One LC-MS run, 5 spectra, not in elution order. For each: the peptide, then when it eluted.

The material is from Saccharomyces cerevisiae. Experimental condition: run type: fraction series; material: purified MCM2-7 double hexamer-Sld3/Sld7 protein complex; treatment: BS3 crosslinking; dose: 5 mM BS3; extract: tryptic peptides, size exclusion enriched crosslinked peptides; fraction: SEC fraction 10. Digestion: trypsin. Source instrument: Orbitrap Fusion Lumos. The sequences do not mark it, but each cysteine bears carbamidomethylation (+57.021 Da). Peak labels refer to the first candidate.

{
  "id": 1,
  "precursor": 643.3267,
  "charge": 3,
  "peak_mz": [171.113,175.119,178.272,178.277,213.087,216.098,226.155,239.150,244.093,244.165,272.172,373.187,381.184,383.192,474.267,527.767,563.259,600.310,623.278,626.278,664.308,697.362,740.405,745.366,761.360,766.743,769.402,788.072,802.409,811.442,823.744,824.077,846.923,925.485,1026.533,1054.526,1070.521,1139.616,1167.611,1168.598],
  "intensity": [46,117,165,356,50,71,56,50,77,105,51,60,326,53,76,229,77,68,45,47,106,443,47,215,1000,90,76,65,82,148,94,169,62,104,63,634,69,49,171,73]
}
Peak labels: 175.119: y1 | 216.098: int. EN-CO | 239.150: b2-NH3 | 244.093: int. EN | 272.172: y2 | 381.184: y7^2 | 527.767: b9^2 | 563.259: y5 | 600.310: y6-CH4SO | 664.308: y6 | 697.362: y7-CH4SO | 740.405: b6 | 761.360: y7 | 811.442: b7 | 925.485: b8 | 1026.533: a9 | 1054.526: b9 | 1139.616: a10 | 1167.611: b10
Possible identities:
#1 VRIQENANEIPTGSM[Oxidation]PR: very strong
tR = 29.8 min

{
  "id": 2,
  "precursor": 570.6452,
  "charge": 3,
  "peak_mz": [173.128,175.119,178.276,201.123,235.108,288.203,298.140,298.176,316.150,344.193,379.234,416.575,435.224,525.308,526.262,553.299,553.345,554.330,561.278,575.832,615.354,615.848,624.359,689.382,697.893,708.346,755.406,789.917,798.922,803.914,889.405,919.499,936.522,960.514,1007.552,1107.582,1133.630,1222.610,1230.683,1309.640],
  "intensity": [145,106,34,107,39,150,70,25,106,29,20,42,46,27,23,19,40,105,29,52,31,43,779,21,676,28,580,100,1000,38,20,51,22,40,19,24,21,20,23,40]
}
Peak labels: 173.128: a2 | 175.119: y1 | 201.123: b2 | 288.203: y2 | 298.140: b3-H2O | 316.150: b3 | 525.308: y8^2 | 575.832: y9^2 | 615.354: y10-H2O^2 | 615.848: y10-NH3^2 | 624.359: y10^2 | 689.382: y11-NH3^2 | 697.893: y11^2 | 755.406: y12^2 | 789.917: y13-H2O^2 | 798.922: y13^2 | 919.499: y7-NH3 | 936.522: y7 | 1133.630: y9-NH3 | 1230.683: y10-NH3
Possible identities:
#1 ISDFPTIYSLRELR: very strong
tR = 67.3 min

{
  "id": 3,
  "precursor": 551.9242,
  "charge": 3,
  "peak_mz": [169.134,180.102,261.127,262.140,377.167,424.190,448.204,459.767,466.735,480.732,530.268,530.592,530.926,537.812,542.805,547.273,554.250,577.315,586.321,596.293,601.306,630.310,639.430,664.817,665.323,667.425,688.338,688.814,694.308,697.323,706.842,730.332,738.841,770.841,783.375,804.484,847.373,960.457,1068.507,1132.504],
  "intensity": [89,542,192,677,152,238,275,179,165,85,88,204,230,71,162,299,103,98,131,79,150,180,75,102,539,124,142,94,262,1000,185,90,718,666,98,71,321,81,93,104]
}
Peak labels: 261.127: b2 | 262.140: y2 | 377.167: y3 | 424.190: b7^2 | 448.204: y4 | 480.732: b8^2 | 530.592: precursor-CH4SO^3 | 530.926: precursor-CH4SO^3 13C | 547.273: y5 | 554.250: b9^2 | 596.293: y10^2 | 630.310: y6-CH4SO | 665.323: y12-CH4SO^2 | 688.814: y12-NH3^2 | 694.308: y6 | 697.323: y12^2 | 738.841: y13-CH4SO^2 | 770.841: y13^2 | 783.375: b7-CH4SO | 847.373: b7 | 960.457: b8
Possible identities:
#1 IM[Oxidation]SDRNNLM[Oxidation]VADDK: very strong
tR = 17.0 min

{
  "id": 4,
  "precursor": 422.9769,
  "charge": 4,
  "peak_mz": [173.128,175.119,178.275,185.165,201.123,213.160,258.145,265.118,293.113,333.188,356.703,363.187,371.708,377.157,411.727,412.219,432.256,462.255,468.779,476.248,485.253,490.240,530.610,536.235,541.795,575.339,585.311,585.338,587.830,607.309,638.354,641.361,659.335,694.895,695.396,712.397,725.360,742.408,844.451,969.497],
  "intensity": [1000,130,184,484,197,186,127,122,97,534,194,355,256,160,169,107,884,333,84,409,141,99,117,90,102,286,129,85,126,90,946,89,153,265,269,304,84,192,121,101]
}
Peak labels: 258.145: y2-H2O | 356.703: y6^2 | 363.187: y3 | 411.727: y7-H2O^2 | 412.219: y7-NH3^2 | 462.255: y4 | 476.248: y8-H2O^2 | 485.253: y8^2 | 530.610: y13^3 | 541.795: y9^2 | 575.339: y5 | 585.311: y10^2 | 607.309: b5 | 712.397: y6 | 969.497: y8
Possible identities:
#1 VKYESLEQHIVSEK: very strong
tR = 29.3 min

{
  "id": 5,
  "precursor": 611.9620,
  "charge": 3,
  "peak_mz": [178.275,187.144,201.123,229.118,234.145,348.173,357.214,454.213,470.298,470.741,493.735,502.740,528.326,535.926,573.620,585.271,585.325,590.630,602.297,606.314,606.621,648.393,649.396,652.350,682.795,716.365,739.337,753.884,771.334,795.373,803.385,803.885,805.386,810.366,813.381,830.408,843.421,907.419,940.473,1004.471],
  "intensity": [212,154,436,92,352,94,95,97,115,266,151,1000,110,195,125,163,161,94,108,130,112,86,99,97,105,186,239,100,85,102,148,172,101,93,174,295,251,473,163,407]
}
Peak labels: 201.123: a2 | 229.118: b2 | 234.145: y2 | 348.173: y6^2 | 357.214: b3 | 454.213: y8^2 | 470.298: b4 | 470.741: y9-CH4SO^2 | 493.735: y9-H2O^2 | 502.740: y9^2 | 535.926: y14^3 | 573.620: y15^3 | 585.271: int. PPDM[Oxidation]K | 585.325: b5 | 590.630: precursor-CH4SO^3 | 682.795: y12^2 | 716.365: b6 | 739.337: y13^2 | 803.385: y14^2 | 803.885: y14^2 13C | 810.366: y7 | 813.381: b7-NH3 | 830.408: b7 | 843.421: y8-CH4SO | 907.419: y8 | 940.473: y9-CH4SO | 1004.471: y9
Possible identities:
#1 DLKLDMNPPDM[Oxidation]KGESK: very strong
tR = 32.4 min